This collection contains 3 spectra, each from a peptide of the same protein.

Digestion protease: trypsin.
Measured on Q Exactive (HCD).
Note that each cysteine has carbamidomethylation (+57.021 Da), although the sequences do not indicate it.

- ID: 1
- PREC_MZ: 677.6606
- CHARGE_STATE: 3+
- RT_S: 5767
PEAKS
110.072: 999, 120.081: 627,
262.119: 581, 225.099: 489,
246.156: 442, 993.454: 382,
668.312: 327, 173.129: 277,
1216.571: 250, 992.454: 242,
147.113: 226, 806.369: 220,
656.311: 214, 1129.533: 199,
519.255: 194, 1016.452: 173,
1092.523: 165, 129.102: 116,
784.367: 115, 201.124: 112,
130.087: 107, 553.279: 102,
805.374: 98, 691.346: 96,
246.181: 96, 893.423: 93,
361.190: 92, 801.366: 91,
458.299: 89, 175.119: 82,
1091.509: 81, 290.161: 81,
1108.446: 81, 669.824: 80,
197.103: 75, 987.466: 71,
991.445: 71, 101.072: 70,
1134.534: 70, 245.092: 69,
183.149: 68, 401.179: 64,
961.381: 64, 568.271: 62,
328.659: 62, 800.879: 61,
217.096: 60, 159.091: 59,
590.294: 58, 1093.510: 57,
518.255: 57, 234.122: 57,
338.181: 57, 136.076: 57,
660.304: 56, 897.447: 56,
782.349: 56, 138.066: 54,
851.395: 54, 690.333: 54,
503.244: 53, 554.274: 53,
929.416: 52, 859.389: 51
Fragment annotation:
101.072,immonium Q
110.072,immonium H
120.081,immonium F
136.076,immonium Y
173.129,a2
175.119,y1
197.103,internal HS-CO
201.124,b2
225.099,internal HS
246.156,y2
328.659,y6^2+
361.190,y3
519.255,y5
568.271,b5
656.311,y6
784.367,y7
800.879,y13^2+
851.395,y14^2+
859.389,b7
893.423,b15^2+
897.447,y8
987.466,b8
1134.534,b9
Potential peptides: {"SLETHYQQFLQHSADAR": "99%"}

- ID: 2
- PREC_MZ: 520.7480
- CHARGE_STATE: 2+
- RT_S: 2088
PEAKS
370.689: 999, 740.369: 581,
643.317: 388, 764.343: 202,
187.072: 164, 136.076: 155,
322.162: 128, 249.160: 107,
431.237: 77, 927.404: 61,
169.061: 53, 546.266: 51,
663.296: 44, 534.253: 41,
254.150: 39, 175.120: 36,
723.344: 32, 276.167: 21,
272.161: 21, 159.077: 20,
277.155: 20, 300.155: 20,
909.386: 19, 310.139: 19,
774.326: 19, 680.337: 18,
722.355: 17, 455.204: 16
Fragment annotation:
136.076,immonium Y
175.120,y1
249.160,a2
276.167,y2
277.155,b2
455.204,y7-H2O^2+
534.253,y4
663.296,y5
764.343,y6
927.404,y7
Potential peptides: {"LYTEEETR": "99%"}

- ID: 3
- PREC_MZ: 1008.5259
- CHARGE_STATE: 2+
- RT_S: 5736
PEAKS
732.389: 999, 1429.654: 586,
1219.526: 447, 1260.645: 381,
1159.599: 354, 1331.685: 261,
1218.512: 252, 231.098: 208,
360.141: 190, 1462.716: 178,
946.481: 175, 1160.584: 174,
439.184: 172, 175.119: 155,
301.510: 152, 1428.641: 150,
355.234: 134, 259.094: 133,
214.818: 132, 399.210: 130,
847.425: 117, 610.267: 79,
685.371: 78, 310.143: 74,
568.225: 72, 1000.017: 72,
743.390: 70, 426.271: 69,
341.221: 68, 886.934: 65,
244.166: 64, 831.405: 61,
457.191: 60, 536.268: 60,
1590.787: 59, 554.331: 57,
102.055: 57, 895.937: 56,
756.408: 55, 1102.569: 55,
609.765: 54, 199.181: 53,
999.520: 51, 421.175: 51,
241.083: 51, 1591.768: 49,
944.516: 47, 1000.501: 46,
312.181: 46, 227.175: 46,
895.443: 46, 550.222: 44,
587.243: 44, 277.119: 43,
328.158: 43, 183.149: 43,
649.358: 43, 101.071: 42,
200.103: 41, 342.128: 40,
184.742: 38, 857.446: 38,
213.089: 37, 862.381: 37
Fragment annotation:
101.071,immonium Q
175.119,y1
199.181,a2
200.103,internal QA
213.089,internal DP
227.175,b2
312.181,y2
355.234,b3
399.210,y3
426.271,b4
536.268,y4
554.331,b5
685.371,b6
732.389,y6
756.408,b7
831.405,y16^2+
847.425,y7
886.934,y17-NH3^2+
895.443,y17^2+
895.937,y17^2+ 13C
946.481,y8
999.520,parent-H2O^2+
1000.017,parent-NH3^2+
1102.569,y10
1159.599,y11
1260.645,y12
1331.685,y13
1462.716,y14
1590.787,y15
Potential peptides: {"LLQAQMATGGVVDPVHSHR": "99%"}

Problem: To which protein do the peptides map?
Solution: Desmoplakin spectrin-like domain-containing protein (LOC107050955, A0A8V0Y0I0, Gallus gallus).